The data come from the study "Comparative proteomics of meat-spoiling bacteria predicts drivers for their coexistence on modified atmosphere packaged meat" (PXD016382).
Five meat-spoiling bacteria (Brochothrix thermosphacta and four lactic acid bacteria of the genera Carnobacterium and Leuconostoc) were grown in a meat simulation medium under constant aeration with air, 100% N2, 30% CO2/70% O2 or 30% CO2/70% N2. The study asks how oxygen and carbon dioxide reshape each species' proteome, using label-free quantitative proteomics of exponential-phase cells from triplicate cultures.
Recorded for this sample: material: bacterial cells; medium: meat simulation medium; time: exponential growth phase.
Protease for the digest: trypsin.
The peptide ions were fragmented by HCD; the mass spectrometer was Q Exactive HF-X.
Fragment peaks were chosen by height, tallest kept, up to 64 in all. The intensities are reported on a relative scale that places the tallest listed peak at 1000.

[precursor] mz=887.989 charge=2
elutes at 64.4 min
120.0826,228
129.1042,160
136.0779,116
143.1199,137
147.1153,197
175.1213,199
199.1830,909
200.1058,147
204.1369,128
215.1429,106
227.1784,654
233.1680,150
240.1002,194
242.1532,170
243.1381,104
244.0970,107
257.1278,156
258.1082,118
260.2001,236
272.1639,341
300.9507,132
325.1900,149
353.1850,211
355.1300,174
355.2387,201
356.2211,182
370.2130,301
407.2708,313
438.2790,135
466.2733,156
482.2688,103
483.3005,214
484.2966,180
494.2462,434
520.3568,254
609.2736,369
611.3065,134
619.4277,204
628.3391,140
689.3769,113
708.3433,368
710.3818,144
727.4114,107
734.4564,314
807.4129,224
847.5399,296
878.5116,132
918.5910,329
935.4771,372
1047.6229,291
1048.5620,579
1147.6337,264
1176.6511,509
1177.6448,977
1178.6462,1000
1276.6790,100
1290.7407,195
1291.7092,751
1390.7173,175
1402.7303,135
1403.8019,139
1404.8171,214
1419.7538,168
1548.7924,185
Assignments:
175.12  y1+
272.16  b3+
482.27  b5-NH3+
494.25  y4+
609.27  y5+
611.31  b6-NH3+
628.34  b6+
708.34  y6+
710.38  b7-NH3+
727.41  b7+
807.41  y7+
935.48  y8+
1048.56  y9+
1147.63  y10+
1276.68  y11+
1390.72  y12+
Potential peptides:
1) TGLLNEVLQVVN[+0.9840]SMTR	0.98
Modifications: deamidation on N12
Formula: C75H131N21O26S
Residues whose order the peaks leave open: T1-L3, S13-T15